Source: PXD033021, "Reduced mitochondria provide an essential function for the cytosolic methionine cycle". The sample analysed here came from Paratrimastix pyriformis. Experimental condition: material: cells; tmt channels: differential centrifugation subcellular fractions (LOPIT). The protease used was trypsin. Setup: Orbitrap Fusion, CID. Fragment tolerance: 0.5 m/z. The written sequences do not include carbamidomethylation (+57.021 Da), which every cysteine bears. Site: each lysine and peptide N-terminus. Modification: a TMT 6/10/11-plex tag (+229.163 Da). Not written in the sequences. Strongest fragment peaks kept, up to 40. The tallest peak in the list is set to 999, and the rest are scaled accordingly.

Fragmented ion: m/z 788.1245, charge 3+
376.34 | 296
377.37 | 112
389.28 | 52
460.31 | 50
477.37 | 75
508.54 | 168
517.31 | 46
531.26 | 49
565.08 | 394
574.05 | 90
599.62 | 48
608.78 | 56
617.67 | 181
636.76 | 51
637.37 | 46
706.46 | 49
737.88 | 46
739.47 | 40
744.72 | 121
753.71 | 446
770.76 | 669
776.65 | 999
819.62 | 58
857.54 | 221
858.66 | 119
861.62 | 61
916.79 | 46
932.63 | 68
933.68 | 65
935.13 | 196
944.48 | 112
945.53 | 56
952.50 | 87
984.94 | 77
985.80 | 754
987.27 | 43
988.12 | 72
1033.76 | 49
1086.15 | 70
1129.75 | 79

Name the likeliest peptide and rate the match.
{"VYTLLLTLSGQSSPAAAATLR": "99%"}

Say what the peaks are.
389.28 -> y3 | 460.31 -> y4 | 531.26 -> y5 | 574.05 -> b8++ | 617.67 -> b9++ | 706.46 -> b4 | 744.72 -> b12-H2O++ | 753.71 -> b12++ | 770.76 -> y8 | 819.62 -> b5 | 857.54 -> y9 | 858.66 -> y9 isotope | 916.79 -> b16++ | 932.63 -> b6 | 944.48 -> y10 | 945.53 -> y10 isotope | 952.50 -> b17++ | 1033.76 -> b7 | 1129.75 -> y12

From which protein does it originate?
Actin-binding protein F (PAPYR_115, A0ABQ8UXR4), residues 1328 to 1348.